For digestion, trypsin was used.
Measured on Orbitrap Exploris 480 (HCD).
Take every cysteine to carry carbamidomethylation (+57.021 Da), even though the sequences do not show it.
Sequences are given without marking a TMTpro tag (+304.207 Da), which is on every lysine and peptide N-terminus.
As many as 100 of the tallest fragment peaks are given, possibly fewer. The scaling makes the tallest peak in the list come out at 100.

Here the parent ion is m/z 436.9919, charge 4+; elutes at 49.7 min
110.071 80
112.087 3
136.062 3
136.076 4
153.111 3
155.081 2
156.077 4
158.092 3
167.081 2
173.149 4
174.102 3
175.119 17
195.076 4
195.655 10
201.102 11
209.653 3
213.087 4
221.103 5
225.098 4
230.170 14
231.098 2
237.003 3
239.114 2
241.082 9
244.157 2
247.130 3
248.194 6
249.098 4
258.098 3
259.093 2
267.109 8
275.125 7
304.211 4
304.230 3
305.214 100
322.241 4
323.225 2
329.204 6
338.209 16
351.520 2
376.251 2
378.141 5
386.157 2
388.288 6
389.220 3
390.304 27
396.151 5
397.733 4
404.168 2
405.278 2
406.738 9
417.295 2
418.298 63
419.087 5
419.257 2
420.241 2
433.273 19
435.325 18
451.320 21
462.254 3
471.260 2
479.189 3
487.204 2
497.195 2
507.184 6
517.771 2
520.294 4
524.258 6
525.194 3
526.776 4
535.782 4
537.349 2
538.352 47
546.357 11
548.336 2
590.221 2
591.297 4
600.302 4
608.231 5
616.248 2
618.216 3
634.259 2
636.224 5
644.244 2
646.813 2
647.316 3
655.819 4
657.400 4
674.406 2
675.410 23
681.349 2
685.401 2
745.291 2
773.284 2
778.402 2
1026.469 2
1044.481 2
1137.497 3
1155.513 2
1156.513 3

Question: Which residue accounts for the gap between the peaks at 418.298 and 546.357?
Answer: That is a gap of 128.059, so it matches glutamine (Q) (residue mass 128.059).

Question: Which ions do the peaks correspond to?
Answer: immonium H (110.071), internal HS (225.098), internal EE-CO (231.098), internal EH-CO (239.114), internal EE-H2O (241.082), internal HH-CO (247.130), internal EH-H2O (249.098), internal EE (259.093), internal EH (267.109), internal HH (275.125), cleaved tag (305.214), y3-H2O(2+) (329.204), y3(2+) (338.209), internal EEH-H2O (378.141), internal EHH-H2O (386.157), a1 (390.304), internal EEH (396.151), y4-H2O(2+) (397.733), internal EHH (404.168), y4(2+) (406.738), b1 (418.298), y1 (451.320), y5-H2O(2+) (462.254), y5(2+) (471.260), internal EEEH (525.194), b6-H2O(2+) (526.776), y2 (538.352), b2 (546.357), y7-H2O(2+) (591.297), y7(2+) (600.302), y8-NH3(2+) (655.819), y3-H2O (657.400)

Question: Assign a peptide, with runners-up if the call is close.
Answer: LQEEEHHSK 99%